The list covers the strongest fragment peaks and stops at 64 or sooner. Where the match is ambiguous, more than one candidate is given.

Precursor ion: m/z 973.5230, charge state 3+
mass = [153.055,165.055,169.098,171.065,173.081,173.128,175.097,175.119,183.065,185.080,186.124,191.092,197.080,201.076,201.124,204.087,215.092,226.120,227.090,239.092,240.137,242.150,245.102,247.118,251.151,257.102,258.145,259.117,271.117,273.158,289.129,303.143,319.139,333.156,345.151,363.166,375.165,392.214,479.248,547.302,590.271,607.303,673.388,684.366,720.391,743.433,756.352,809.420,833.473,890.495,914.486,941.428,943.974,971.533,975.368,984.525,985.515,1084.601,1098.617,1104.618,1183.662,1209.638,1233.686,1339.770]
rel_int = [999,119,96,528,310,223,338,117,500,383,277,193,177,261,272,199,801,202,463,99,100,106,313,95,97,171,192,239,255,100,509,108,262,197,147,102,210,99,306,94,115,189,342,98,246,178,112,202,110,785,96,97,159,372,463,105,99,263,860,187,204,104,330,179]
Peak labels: 173.128 a2; 186.124 y2-H2O; 201.124 b2; 240.137 int(LSG-H2O); 258.145 int(LSG); 273.158 y3-H2O; 392.214 y4; 479.248 y5; 590.271 y6-NH3; 607.303 y6; 684.366 b15-NH3++; 720.391 y7; 833.473 y8; 890.495 y9; 914.486 b10; 971.533 b11; 1084.601 b12; 1104.618 y11; 1183.662 b13; 1233.686 y12
Ranked matches:
1. SLSGKPSGSLGIVSNNSVETIGLLQSTSGK at M+1 [0.80]
2. SLSGKPSGSLGIVSNN[+0.9840]SVETIGLLQSTSGK [0.05]
From protein: Zinc finger protein 281 (ZNF281, Q9Y2X9) | Residues: 494-523 | Observed mass: 2917.547 Da (M+1 peak)

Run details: The sample was taken from Homo sapiens. The sample: extract: multiplexed inhibitor bead enrichment, on-bead trypsin digestion; method: Q Exactive LC-MS/MS. Proteins were digested with trypsin. Peptide fragmentation: HCD.